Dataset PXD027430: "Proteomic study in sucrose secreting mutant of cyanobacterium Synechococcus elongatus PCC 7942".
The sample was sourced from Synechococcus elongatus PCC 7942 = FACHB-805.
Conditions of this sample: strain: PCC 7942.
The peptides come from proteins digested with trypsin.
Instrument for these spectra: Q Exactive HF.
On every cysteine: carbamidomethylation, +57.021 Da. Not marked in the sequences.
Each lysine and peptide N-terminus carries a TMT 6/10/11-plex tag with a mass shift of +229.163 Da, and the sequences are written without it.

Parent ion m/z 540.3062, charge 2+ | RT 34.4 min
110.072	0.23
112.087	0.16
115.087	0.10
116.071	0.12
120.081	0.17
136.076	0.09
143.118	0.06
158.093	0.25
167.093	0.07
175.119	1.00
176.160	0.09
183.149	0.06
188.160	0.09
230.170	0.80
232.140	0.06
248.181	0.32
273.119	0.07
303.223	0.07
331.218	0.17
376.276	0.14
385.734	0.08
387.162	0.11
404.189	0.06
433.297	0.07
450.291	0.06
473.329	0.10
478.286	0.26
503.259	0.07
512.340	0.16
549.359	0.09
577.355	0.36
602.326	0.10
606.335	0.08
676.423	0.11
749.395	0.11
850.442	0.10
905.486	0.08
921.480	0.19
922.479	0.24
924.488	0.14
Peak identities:
112.087	imm. R-NH3
120.081	imm. F
158.093	y1-NH3+
175.119	y1+
230.170	intact tag
273.119	y2-NH3+
303.223	a1+
331.218	b1+
387.162	y4-NH3+
404.189	y4+
450.291	a2+
478.286	b2+
503.259	y5+
549.359	a3+
577.355	b3+
602.326	y6+
676.423	b4+
749.395	y7+
905.486	b7+
Top hit: TFVVGGDR
Est. probability: 99%
Intensity explained: 61%; From protein: Allophycocyanin alpha chain (apcA, P06112); Protein positions: 28-35; Species: Synechococcus sp.; Stretches of unproven order: G5-D7